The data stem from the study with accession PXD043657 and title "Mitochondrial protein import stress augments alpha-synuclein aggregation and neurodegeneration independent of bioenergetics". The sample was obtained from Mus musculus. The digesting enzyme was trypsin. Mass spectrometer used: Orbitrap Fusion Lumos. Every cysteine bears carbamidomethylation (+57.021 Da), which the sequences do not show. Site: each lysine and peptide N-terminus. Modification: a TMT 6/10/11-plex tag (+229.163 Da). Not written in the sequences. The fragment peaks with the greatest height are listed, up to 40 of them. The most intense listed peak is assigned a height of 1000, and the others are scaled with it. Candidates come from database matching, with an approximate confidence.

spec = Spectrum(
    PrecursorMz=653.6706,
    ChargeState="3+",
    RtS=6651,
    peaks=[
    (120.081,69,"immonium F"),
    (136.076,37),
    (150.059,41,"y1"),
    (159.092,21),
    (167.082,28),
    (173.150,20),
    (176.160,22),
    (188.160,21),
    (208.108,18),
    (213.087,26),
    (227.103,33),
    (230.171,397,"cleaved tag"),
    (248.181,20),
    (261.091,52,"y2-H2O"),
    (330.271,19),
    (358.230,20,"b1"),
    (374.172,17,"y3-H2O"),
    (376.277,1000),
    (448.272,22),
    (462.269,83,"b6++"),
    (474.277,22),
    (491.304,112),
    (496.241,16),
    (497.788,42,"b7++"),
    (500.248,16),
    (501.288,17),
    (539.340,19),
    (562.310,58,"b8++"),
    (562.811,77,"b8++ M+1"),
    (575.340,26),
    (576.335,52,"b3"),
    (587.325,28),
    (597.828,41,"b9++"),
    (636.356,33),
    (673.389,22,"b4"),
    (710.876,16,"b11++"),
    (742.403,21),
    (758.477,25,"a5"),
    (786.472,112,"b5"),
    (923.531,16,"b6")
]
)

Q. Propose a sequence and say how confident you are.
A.
* QFAPIHAEAPEFIEM (confidence 99%)

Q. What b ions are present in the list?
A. b1, b3, b4, b5, b6, b7, b8, b9 and b11.

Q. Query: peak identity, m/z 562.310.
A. That's b8++ at m/z 562.310, in other words the first 8 residues (QFAPIHAE), charge 2+.

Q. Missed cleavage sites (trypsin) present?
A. Count: 0.